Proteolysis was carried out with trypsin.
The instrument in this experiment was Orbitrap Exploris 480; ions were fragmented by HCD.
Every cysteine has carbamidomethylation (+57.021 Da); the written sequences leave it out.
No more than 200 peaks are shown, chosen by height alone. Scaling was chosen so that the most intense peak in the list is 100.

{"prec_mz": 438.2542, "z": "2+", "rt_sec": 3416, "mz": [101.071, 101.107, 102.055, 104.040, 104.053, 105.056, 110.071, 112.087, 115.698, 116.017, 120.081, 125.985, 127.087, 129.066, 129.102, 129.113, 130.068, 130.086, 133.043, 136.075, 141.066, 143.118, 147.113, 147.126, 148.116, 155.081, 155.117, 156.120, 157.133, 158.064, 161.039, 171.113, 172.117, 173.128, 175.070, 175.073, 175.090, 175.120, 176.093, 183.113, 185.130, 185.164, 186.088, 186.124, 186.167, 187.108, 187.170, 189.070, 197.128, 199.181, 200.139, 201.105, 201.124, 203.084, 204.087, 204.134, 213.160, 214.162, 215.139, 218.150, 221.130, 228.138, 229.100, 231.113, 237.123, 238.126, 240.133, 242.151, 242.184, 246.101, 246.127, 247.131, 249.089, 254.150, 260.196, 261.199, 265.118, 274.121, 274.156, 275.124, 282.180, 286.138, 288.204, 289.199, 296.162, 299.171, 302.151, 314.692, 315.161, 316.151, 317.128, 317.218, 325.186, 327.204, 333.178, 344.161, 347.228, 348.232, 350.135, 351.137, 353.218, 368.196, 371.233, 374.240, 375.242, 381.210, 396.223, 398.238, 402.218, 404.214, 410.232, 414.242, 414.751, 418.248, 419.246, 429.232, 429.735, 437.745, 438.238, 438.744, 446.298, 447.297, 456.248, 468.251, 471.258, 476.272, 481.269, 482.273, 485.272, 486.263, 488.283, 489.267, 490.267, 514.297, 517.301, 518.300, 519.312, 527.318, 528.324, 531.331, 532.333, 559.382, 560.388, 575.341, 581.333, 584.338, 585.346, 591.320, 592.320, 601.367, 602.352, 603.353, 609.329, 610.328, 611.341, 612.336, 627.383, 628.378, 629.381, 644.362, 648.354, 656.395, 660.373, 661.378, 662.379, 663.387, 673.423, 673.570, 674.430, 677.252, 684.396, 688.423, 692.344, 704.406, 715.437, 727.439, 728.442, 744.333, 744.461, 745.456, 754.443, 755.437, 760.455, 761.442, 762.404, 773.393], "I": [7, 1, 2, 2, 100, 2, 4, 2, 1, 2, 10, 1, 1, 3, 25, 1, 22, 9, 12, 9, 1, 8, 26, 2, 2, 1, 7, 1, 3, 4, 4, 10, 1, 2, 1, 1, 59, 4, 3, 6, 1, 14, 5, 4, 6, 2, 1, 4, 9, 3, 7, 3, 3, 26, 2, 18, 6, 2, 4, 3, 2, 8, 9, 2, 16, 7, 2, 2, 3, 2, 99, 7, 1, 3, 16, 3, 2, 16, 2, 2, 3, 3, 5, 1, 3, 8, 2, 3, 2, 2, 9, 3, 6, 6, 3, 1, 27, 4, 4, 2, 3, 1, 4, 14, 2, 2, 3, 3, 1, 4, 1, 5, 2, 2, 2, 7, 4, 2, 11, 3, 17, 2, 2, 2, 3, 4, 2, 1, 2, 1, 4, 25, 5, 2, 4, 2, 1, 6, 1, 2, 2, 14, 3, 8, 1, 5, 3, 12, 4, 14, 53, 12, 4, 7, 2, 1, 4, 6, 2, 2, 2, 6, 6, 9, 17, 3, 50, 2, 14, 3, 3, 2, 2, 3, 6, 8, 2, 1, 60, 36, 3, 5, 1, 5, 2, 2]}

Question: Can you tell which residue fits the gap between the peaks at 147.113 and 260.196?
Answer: The gap is 113.083, which matches leucine or isoleucine (L/I), residue mass 113.084.

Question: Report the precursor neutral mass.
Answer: Computed: 874.494 Da. Method: (m/z − 1.00728) × 2.

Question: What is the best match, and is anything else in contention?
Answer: MANLVSLK
Probability correct: 99%
Other candidates: none in contention

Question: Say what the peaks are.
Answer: 104.053 is imm M | 744.461 is y7 | 175.090 is a2 | 673.423 is y6 | 347.228 is y3 | 147.113 is y1 | 203.084 is b2 | 129.102 is y1-H2O | 446.298 is y4 | 260.196 is y2 | 559.382 is y5 | 674.430 is y6 iso1 | 130.086 is y1-NH3 | 317.128 is b3 | 299.171 is internal-ANL | 727.439 is y7-NH3 | 656.395 is y6-NH3 | 327.204 is internal-NLV | 215.139 is y4-NH3 2+ | 348.232 is y3 iso1 | 176.093 is a2 iso1 | 560.388 is y5 iso1 | 398.238 is internal-ANLV | 261.199 is y2 iso1 | 242.184 is y2-H2O | 447.297 is y4 iso1 | 728.442 is y7-NH3 iso1 | 105.056 is imm M iso1 | 148.116 is y1 iso1 | 204.087 is b2 iso1 | 101.107 is imm K